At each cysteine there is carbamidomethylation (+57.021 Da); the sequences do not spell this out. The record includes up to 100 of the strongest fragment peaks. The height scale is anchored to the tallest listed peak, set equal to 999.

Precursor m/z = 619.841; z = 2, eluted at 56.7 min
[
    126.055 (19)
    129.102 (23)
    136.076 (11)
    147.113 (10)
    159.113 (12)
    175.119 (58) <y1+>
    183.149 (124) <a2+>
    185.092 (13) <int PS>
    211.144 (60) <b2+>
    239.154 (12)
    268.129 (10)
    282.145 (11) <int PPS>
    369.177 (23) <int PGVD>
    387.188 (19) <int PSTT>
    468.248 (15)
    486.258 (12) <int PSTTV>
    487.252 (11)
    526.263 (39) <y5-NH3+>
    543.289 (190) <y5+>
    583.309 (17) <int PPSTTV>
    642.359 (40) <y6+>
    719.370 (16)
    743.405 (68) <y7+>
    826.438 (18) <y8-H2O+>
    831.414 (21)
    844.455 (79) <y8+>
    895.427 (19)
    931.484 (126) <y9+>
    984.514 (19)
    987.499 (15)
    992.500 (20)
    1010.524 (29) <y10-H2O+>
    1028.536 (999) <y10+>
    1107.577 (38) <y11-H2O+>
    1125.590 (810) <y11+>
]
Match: LPPSTTVPGVDR
Confidence: 99%
Modifications: none
Formula: C54H91N15O18
Monoisotopic mass: 1237.6667 Da
Explained intensity: 92%
Protein match: MPN domain-containing protein (g.22232, A0A1B6G315)
Location: 205-216
Observed mass: 1237.667 Da

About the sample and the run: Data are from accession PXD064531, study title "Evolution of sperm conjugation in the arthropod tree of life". Sample conditions: organism: Cuerna striata; material: spermatostyles (pooled from several males); extract: SDS-PAGE gel slice, in-gel tryptic digest; fraction: gel slice 2. The protease used was trypsin. MS used: Orbitrap Fusion Lumos.